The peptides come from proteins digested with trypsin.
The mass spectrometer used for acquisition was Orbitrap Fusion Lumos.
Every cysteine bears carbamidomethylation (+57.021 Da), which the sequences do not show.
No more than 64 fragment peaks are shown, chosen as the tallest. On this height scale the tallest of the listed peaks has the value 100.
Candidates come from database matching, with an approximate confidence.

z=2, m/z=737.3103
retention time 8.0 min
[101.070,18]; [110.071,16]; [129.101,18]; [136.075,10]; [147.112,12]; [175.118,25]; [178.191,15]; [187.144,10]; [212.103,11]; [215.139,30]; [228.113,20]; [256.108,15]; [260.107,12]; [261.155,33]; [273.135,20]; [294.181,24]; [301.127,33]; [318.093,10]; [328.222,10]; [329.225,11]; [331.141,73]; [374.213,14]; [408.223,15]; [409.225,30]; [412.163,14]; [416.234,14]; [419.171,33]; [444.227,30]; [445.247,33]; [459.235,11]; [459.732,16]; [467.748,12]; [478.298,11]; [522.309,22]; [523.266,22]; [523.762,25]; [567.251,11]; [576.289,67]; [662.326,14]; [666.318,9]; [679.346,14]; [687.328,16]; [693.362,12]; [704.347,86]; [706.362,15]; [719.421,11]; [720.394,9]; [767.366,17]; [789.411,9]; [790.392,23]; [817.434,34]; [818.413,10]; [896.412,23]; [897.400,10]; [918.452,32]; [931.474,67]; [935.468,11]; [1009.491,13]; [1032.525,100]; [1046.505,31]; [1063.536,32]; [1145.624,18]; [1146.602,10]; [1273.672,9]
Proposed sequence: SDDM[+15.9949]IETVYNDR (prob. 90%)
Molecular formula: C59H92N16O26S
Precursor mass error: -2.0 ppm
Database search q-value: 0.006
Observed mass: 1472.606 Da
Stretches of unproven order: S1-D3, Y9-D11
Annotation: 175.118 y1, 896.412 y7, 767.366 y6, 1009.491 y8, 567.251 y4, 318.093 b3, 136.075 immonium Y, 666.318 y5